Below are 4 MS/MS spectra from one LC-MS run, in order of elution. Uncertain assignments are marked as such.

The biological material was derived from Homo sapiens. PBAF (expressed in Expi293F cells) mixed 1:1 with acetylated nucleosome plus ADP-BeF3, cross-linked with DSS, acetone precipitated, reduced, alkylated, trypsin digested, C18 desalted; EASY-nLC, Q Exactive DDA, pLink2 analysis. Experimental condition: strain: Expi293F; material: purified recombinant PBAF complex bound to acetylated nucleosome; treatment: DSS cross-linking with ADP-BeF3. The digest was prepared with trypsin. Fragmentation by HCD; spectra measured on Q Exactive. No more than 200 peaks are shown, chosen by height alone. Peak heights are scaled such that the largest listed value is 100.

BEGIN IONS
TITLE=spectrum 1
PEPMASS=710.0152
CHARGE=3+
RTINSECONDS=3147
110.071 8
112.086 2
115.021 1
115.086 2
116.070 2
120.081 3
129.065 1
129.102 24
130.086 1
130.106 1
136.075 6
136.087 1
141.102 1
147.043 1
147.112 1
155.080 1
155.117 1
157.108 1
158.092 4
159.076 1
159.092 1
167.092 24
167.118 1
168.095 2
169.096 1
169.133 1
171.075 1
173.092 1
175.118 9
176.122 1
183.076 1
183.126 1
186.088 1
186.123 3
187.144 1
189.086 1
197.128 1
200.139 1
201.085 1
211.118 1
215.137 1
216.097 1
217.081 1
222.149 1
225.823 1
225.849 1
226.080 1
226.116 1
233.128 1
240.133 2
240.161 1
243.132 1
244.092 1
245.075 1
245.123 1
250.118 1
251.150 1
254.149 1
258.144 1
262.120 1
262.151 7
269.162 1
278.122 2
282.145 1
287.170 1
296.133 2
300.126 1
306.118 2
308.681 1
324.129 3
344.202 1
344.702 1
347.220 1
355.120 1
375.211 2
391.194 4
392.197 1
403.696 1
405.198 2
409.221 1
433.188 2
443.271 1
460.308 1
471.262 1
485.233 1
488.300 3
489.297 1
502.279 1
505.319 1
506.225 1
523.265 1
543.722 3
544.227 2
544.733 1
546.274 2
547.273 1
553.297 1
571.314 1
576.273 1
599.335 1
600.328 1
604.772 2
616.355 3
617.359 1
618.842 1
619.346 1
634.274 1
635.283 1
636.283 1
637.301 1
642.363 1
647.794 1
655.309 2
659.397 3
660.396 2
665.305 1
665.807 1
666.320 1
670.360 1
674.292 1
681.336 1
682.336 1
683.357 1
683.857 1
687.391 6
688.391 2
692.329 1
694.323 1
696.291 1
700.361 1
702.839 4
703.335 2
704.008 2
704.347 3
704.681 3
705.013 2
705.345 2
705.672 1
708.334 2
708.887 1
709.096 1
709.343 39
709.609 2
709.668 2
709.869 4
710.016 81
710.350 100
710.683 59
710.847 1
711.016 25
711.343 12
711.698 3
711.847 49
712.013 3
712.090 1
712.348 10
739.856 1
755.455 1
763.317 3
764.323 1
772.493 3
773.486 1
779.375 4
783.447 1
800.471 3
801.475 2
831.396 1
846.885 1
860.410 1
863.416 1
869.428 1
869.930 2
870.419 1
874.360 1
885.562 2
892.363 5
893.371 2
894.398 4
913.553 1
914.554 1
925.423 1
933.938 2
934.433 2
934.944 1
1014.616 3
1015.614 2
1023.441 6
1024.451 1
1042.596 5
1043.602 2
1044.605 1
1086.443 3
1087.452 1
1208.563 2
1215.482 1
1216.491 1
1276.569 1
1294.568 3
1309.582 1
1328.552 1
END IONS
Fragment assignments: [(175.12, "y1 +R"), (262.15, "y2 +S"), (391.19, "y3 +E"), (506.23, "y4 +D"), (634.27, "y5 +Q"), (763.32, "y6 +E"), (892.36, "y7 +E"), (1086.44, "y8 +H[Carbamidomethyl]"), (543.72, "y8(2+)"), (1215.48, "y9 +E"), (1328.55, "y10 +L"), (375.21, "b3 +RAF"), (488.30, "b4 +L"), (616.36, "b5 +Q"), (308.68, "b5(2+)"), (687.39, "b6 +A"), (344.20, "b6(2+)"), (800.47, "b7 +I"), (913.55, "b8 +L"), (1042.60, "b9 +E"), (618.84, "b10(2+) +H[Carbamidomethyl]"), (683.36, "b11(2+) +E"), (869.43, "b14(2+) +EQD"), (933.94, "b15(2+) +E"), (157.11, "y1-H2O"), (158.09, "y1-NH3"), (245.12, "y2-NH3"), (874.36, "y7-H2O"), (211.12, "b2-NH3"), (471.26, "b4-NH3"), (599.34, "b5-NH3"), (670.36, "b6-NH3"), (783.45, "b7-NH3"), (860.41, "b14-H2O(2+)"), (925.42, "b15-NH3(2+)"), (347.22, "a3"), (659.40, "a6"), (885.56, "a8"), (704.01, "precursor-H2O(3+)"), (710.02, "precursor(3+)"), (110.07, "Imm-H"), (112.09, "Imm-R-NH3"), (120.08, "Imm-F"), (176.12, "y1 13C"), (392.20, "y3 13C"), (544.23, "y8(2+) 13C"), (544.73, "y8(2+) 13C2"), (617.36, "b5 13C"), (619.35, "b10(2+) 13C"), (635.28, "y5 13C"), (660.40, "a6 13C"), (683.86, "b11(2+) 13C"), (688.39, "b6 13C"), (704.35, "precursor-H2O(3+) 13C"), (704.68, "precursor-H2O(3+) 13C2"), (705.01, "precursor-H2O(3+) 13C3"), (710.35, "precursor(3+) 13C"), (710.68, "precursor(3+) 13C2"), (711.02, "precursor(3+) 13C3"), (764.32, "y6 13C"), (801.48, "b7 13C"), (869.93, "b14(2+) 13C"), (893.37, "y7 13C"), (914.55, "b8 13C"), (934.43, "b15(2+) 13C"), (1043.60, "b9 13C"), (1044.61, "b9 13C2"), (1087.45, "y8 13C"), (1216.49, "y9 13C")]
ID: RAFLQAILEH[Carbamidomethyl]EEQDESR
Conf.: good, 90%

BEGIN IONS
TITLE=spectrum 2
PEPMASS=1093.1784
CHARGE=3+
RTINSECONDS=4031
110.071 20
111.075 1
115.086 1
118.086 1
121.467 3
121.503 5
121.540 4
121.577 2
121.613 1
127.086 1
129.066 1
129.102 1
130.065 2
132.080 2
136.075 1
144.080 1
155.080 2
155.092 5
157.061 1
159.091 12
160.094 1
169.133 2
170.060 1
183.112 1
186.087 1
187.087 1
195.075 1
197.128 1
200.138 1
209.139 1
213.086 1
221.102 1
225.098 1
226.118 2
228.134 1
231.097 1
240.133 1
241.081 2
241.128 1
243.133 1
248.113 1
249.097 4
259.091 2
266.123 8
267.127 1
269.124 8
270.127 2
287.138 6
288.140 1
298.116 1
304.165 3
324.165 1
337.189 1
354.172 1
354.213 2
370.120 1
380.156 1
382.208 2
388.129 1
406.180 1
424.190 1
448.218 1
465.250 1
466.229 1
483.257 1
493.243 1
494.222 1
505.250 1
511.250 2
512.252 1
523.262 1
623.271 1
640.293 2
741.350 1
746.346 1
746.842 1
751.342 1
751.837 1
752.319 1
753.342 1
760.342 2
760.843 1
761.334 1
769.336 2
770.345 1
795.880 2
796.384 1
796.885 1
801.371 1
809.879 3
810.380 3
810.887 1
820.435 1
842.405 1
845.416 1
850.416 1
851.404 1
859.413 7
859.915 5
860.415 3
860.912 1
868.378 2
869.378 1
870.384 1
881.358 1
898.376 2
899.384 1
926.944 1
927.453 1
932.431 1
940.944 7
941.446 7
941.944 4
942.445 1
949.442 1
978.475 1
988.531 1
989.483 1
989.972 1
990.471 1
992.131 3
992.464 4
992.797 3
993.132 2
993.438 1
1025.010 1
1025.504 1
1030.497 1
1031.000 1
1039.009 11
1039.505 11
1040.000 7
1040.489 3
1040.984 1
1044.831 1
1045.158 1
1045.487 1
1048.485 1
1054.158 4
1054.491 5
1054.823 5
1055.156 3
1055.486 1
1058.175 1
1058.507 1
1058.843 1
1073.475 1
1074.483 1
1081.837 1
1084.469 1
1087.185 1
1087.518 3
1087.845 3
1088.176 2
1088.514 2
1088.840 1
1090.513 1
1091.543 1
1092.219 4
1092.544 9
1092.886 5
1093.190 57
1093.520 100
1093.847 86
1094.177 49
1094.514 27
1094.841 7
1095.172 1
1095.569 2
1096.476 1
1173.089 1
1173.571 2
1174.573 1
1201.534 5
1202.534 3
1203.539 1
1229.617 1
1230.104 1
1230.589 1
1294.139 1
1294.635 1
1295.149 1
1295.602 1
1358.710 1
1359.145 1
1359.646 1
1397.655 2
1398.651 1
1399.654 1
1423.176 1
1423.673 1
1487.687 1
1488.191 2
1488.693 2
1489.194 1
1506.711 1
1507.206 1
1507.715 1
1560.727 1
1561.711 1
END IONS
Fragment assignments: [(118.09, "y1 +V"), (304.17, "y2 +W"), (1201.53, "y10"), (1397.66, "y12 +PV"), (1560.73, "y13 +Y"), (1506.71, "y27(2+)"), (266.12, "b2 +HQ"), (424.19, "b4 +GT"), (523.26, "b5 +V"), (753.34, "b7 +TE"), (868.38, "b8 +D"), (1295.60, "b12"), (760.34, "b14(2+) +SH"), (809.88, "b15(2+) +V"), (859.41, "b16(2+) +V"), (940.94, "b17(2+) +Y"), (989.48, "b18(2+) +P"), (1039.01, "b19(2+) +V"), (1087.52, "b20(2+) +P"), (1229.62, "b23(2+) +GNL"), (1294.14, "b24(2+) +E"), (1423.18, "b26(2+) +EE"), (1487.69, "b27(2+) +E"), (1561.71, "y28-H2O(2+)"), (248.11, "b2-H2O"), (249.10, "b2-NH3"), (406.18, "b4-H2O"), (505.25, "b5-H2O"), (978.48, "b9-H2O"), (751.34, "b14-H2O(2+)"), (801.37, "b15-NH3(2+)"), (850.42, "b16-H2O(2+)"), (932.43, "b17-NH3(2+)"), (1030.50, "b19-NH3(2+)"), (1087.19, "precursor-H2O(3+)"), (127.09, "int. PG-CO"), (155.08, "int. PG"), (169.13, "int. PV-CO"), (186.09, "int. QG"), (197.13, "int. PV"), (200.14, "int. NL-CO"), (213.09, "int. TE-H2O"), (225.10, "int. SH"), (228.13, "int. NL"), (231.10, "int. TE"), (241.08, "int. EE-H2O"), (243.13, "int. LE"), (259.09, "int. EE"), (269.12, "int. PGN"), (324.17, "int. SHV"), (382.21, "int. PGNL"), (511.25, "int. PGNLE"), (640.29, "int. PGNLEE"), (110.07, "Imm-H"), (136.08, "Imm-Y"), (159.09, "Imm-W"), (111.08, "Imm-H 13C"), (160.09, "Imm-W 13C"), (267.13, "b2 13C"), (270.13, "int. PGN 13C"), (512.25, "int. PGNLE 13C"), (760.84, "b14(2+) 13C"), (810.38, "b15(2+) 13C"), (810.89, "b15(2+) 13C2"), (859.92, "b16(2+) 13C"), (860.42, "b16(2+) 13C2"), (860.91, "b16(2+) 13C3"), (869.38, "b8 13C"), (870.38, "b8 13C2"), (941.45, "b17(2+) 13C"), (941.94, "b17(2+) 13C2"), (942.45, "b17(2+) 13C3"), (1031.00, "b19-NH3(2+) 13C"), (1039.51, "b19(2+) 13C"), (1040.00, "b19(2+) 13C2"), (1202.53, "y10 13C"), (1203.54, "y10 13C2"), (1294.64, "b24(2+) 13C"), (1398.65, "y12 13C"), (1399.65, "y12 13C2"), (1423.67, "b26(2+) 13C"), (1488.19, "b27(2+) 13C"), (1488.69, "b27(2+) 13C2"), (1489.19, "b27(2+) 13C3"), (1507.21, "y27(2+) 13C"), (1507.72, "y27(2+) 13C2")]
ID: HQGTVTEDKNNASHVVYPVPGNLEEEEWV
Conf.: firm, 99%

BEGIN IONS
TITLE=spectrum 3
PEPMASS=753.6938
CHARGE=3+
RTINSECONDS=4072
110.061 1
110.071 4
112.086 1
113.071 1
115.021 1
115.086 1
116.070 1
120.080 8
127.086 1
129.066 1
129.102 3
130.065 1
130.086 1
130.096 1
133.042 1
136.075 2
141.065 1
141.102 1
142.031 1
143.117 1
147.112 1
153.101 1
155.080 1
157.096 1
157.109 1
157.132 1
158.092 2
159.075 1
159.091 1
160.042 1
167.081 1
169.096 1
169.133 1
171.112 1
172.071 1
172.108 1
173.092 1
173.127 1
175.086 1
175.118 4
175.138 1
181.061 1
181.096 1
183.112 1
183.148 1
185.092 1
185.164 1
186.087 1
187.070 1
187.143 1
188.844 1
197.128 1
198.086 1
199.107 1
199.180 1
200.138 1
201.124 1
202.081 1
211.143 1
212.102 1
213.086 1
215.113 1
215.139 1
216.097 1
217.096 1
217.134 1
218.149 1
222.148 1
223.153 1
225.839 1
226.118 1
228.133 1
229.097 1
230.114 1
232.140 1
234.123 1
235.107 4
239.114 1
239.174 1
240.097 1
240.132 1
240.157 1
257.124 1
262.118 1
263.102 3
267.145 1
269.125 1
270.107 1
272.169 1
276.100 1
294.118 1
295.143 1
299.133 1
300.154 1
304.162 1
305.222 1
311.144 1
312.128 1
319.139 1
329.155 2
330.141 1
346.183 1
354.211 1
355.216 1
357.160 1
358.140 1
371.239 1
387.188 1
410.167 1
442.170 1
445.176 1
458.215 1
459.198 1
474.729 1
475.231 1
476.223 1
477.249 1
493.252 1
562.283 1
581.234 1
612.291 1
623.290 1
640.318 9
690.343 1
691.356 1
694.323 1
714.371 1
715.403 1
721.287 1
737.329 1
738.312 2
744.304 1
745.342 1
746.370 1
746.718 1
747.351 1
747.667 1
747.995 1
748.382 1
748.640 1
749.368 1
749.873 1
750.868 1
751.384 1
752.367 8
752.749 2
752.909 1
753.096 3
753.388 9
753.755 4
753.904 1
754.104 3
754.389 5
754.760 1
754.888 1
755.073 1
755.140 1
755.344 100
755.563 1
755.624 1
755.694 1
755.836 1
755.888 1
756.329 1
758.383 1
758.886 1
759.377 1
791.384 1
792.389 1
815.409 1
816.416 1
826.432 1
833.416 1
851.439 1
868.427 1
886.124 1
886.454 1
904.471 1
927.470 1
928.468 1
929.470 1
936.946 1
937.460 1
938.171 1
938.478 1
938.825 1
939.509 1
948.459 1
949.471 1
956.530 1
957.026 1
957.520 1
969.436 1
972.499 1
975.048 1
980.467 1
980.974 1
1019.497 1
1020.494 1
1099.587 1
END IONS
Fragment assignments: [(147.11, "y1 +K"), (218.15, "y2 +A"), (562.28, "y5 +QDT"), (690.34, "y6 +Q"), (791.38, "y7 +T"), (904.47, "y8 +I"), (1019.50, "y9 +D"), (758.38, "y14(2+)"), (936.95, "y17(2+) +PME"), (980.47, "y18(2+) +S"), (187.07, "b2 +GE"), (300.15, "b3 +I"), (387.19, "b4 +S"), (969.44, "b9"), (129.10, "y1-H2O"), (130.09, "y1-NH3"), (200.14, "y2-H2O"), (201.12, "y2-NH3"), (749.37, "y14-H2O(2+)"), (159.08, "a2"), (749.87, "y14-H2O(2+) 13C"), (758.89, "y14(2+) 13C"), (792.39, "y7 13C"), (980.97, "y18(2+) 13C"), (1020.49, "y9 13C")]
ID: GEISPMEPQGTLDITQQDTAK
Conf.: tentative, 45%

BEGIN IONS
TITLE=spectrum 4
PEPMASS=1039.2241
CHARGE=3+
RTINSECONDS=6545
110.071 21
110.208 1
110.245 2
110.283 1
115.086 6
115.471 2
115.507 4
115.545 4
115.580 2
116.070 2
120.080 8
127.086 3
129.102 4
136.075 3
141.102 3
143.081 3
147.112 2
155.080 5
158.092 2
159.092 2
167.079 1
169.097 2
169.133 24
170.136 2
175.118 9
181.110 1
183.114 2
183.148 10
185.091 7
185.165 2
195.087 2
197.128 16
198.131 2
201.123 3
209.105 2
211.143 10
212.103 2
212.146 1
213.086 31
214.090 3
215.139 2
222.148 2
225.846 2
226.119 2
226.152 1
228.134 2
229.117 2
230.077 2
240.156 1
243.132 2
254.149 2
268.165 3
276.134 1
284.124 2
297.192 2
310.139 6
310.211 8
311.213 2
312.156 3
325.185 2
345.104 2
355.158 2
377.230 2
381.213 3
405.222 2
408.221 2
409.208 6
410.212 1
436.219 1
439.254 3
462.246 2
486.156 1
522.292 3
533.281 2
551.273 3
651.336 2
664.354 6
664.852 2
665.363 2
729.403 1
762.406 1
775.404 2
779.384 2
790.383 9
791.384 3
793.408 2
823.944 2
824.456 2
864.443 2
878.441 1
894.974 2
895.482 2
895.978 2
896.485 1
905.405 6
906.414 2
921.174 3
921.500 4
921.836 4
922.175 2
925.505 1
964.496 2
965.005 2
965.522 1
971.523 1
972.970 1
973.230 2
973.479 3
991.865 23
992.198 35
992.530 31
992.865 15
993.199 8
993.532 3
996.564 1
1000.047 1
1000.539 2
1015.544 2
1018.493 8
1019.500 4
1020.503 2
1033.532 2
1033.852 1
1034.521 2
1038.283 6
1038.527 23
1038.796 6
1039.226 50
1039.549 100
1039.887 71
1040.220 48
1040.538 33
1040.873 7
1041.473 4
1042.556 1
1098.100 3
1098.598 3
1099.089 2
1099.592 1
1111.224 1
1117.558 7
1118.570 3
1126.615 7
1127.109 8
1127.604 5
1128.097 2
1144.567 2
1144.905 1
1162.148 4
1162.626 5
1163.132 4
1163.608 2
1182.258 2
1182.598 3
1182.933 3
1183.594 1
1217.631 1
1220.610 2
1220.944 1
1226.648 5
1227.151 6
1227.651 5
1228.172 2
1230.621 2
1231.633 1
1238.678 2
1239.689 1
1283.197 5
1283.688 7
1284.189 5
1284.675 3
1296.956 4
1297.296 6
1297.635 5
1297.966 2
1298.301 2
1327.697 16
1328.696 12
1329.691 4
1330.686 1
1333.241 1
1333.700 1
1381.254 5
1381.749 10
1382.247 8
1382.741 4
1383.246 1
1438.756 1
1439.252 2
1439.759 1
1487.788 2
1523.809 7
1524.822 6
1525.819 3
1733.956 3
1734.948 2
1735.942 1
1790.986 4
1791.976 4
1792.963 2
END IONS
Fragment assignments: [(175.12, "y1 +R"), (790.38, "y7"), (905.41, "y8 +D"), (1018.49, "y9 +L"), (1117.56, "y10 +V"), (1327.70, "y12 +PL"), (1523.81, "y14 +PV"), (762.41, "y14(2+)"), (1733.96, "y16 +PL"), (1790.99, "y17 +G"), (1098.10, "y21(2+)"), (1126.62, "y22(2+) +G"), (1226.65, "y24(2+) +EA"), (1283.20, "y25(2+) +L"), (1381.25, "y27(2+) +PV"), (1438.76, "y28(2+) +D"), (991.87, "y29(3+) +P"), (1015.54, "y30(3+) +A"), (143.08, "b2 +AA"), (355.16, "b4 +PD"), (551.27, "b6 +PV"), (664.35, "b7 +L"), (793.41, "b8 +E"), (864.44, "b9 +A"), (894.97, "b19(2+)"), (1000.05, "b21(2+) +PL"), (158.09, "y1-NH3"), (1217.63, "y24-H2O(2+)"), (775.40, "b8-H2O"), (115.09, "a2"), (1033.53, "precursor-NH3(3+)"), (1039.23, "precursor(3+)"), (226.12, "int. AGP"), (254.15, "int. GPV"), (268.17, "int. PVA"), (284.12, "int. APD"), (310.14, "int. PDP"), (310.21, "int. PVL"), (312.16, "int. DPV"), (325.19, "int. AGPV"), (405.22, "int. PVAH"), (409.21, "int. PDPV"), (439.25, "int. PVLE"), (462.25, "int. PVAHG"), (522.29, "int. PDPVL"), (651.34, "int. PDPVLE"), (110.07, "Imm-H"), (120.08, "Imm-F"), (311.21, "int. PVL 13C"), (410.21, "int. PDPV 13C"), (665.36, "b7 13C"), (791.38, "y7 13C"), (895.48, "b19(2+) 13C"), (895.98, "b19(2+) 13C2"), (896.49, "b19(2+) 13C3"), (906.41, "y8 13C"), (992.20, "y29(3+) 13C"), (992.53, "y29(3+) 13C2"), (992.87, "y29(3+) 13C3"), (1019.50, "y9 13C"), (1020.50, "y9 13C2"), (1098.60, "y21(2+) 13C"), (1118.57, "y10 13C"), (1127.11, "y22(2+) 13C"), (1127.60, "y22(2+) 13C2"), (1128.10, "y22(2+) 13C3"), (1227.15, "y24(2+) 13C"), (1227.65, "y24(2+) 13C2"), (1283.69, "y25(2+) 13C"), (1284.19, "y25(2+) 13C2"), (1328.70, "y12 13C"), (1329.69, "y12 13C2"), (1330.69, "y12 13C3"), (1381.75, "y27(2+) 13C"), (1382.25, "y27(2+) 13C2"), (1382.74, "y27(2+) 13C3"), (1439.25, "y28(2+) 13C"), (1439.76, "y28(2+) 13C2"), (1524.82, "y14 13C"), (1525.82, "y14 13C2"), (1734.95, "y16 13C"), (1735.94, "y16 13C2"), (1791.98, "y17 13C")]
ID: AAPDPVLEAGPVAHGPLPVPLVLDN[Ammonia-loss]GSFQVR
Conf.: speculative, 25%
Could also be: AAPDPVLEAGPVAHGPLPVPLVLDNGSFQ[Ammonia-loss]VR - speculative, 10%
The peaks do not settle the modification site.